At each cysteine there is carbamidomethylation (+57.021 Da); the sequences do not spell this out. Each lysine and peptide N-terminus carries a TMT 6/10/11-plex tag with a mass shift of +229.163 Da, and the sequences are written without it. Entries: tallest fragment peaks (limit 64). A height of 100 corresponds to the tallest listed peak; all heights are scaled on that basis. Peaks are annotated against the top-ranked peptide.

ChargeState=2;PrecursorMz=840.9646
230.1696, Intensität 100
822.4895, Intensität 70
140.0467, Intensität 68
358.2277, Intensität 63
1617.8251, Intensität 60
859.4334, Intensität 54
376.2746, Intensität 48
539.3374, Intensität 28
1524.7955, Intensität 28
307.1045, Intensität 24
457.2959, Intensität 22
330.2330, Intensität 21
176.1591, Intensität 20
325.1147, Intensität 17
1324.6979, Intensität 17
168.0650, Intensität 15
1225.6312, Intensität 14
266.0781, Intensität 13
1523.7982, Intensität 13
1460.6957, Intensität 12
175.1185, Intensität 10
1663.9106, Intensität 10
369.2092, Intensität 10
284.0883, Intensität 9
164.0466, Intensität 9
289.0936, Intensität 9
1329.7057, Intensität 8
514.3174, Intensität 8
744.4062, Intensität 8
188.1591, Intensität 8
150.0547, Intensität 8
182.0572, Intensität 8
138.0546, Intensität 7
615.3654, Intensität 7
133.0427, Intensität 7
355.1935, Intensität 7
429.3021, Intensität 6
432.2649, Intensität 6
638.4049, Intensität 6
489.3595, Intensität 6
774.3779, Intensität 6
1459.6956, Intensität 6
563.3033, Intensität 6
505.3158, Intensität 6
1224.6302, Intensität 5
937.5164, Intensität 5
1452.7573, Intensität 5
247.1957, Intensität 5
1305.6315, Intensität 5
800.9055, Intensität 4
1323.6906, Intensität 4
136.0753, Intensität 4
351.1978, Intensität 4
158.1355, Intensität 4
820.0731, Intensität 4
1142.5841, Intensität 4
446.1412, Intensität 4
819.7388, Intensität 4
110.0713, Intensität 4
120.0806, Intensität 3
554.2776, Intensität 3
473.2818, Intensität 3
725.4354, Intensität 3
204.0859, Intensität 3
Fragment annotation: 376.2746 y1, 539.3374 y2, 638.4049 y3, 725.4354 y4, 822.4895 y5, 937.5164 y6, 1224.6302 y9, 1323.6906 y10, 358.2277 b1, 457.2959 b2, 514.3174 b3, 615.3654 b4, 744.4062 b5, 859.4334 b6, 1142.5841 b9, 330.2330 a1, 429.3021 a2, 136.0753 immonium Y, 230.1696 tag ion
First choice: QVGTEDPSVYK
Confidence: 0.99
Competing matches: n/a
PTMs: only the fixed ones; Formula: C69[13C]8H123N15[15N]2O24; Monoisotopic mass: 1679.9136 Da; Mass error: +0.6 ppm; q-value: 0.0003; From protein: Lamin (NEMVEDRAFT_v1g170348, A7SGD1); Location: 476-486

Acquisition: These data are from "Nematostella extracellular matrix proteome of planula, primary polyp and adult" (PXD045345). Sample from Nematostella vectensis. Conditions of this sample: material: decellularized mesoglea (extracellular matrix). The proteins had been digested by trypsin. Acquired on Q Exactive.